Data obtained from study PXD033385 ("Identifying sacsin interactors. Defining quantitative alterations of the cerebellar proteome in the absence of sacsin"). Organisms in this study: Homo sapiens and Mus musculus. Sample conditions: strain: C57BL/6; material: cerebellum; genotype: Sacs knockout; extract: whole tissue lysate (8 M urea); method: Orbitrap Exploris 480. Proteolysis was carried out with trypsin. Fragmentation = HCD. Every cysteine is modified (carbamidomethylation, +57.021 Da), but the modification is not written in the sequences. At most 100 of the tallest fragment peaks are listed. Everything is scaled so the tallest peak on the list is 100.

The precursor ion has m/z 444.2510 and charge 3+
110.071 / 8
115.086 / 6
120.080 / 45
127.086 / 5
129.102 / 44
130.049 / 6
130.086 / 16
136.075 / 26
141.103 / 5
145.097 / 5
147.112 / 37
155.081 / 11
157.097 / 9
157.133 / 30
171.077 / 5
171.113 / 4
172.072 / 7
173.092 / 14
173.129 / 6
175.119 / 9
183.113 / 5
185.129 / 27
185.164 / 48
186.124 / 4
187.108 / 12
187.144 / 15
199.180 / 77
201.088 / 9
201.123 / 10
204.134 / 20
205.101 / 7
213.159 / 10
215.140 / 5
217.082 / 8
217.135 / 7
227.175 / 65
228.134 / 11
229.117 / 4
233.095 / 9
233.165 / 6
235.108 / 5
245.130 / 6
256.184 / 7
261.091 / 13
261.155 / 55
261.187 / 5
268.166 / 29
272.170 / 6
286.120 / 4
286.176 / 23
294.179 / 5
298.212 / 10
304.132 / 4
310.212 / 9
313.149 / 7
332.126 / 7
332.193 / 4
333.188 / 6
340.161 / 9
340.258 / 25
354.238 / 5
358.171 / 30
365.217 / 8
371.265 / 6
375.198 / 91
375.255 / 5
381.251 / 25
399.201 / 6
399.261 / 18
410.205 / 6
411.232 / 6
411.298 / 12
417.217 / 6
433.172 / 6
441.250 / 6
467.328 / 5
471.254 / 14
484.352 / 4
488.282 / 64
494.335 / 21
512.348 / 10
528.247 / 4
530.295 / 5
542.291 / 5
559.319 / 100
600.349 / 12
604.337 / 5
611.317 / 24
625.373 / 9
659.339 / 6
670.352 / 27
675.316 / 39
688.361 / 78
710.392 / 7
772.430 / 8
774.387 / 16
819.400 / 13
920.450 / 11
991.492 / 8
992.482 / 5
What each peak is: 147.112 = y1 +K; 204.134 = y2 +G; 261.155 = y3 +G; 375.198 = y4 +N; 488.282 = y5 +L; 559.319 = y6 +A; 688.361 = y7 +E; 819.400 = y8 +M; 410.205 = y8++; 920.450 = y9 +T; 991.492 = y10 +A; 227.175 = b2 +LL; 340.258 = b3 +L; 411.298 = b4 +A; 512.348 = b5 +T; 772.430 = b7 +ME; 129.102 = y1-H2O; 130.086 = y1-NH3; 186.124 = y2-H2O; 187.108 = y2-NH3; 358.171 = y4-NH3; 471.254 = y5-NH3; 542.291 = y6-NH3; 670.352 = y7-H2O; 494.335 = b5-H2O; 625.373 = b6-H2O; 199.180 = a2; 145.097 = AT-CO internal; 155.081 = AT-H2O internal; 157.133 = LA-CO internal; 172.072 = NG internal; 173.092 = AT internal; 185.129 = LA internal; 201.088 = EA internal; 205.101 = TM-CO internal; 228.134 = LN internal; 233.095 = TM internal; 261.091 = ME internal; 268.166 = LAT-H2O internal; 286.120 = ATM-H2O internal; 286.176 = LAT internal; 298.212 = LLA internal; 304.132 = ATM internal; 332.126 = MEA internal; 399.261 = LLAT internal; 417.217 = LATM internal; 433.172 = ATME internal
Candidate peptides:
- LLLATMEALNGGK - 0.99
Mods: none | Chemical formula: C58H103N15O18S | Theoretical neutral mass: 1329.7326 Da | Species: Mus musculus | Neutral mass: 1329.731 Da | Stretches of unproven order: none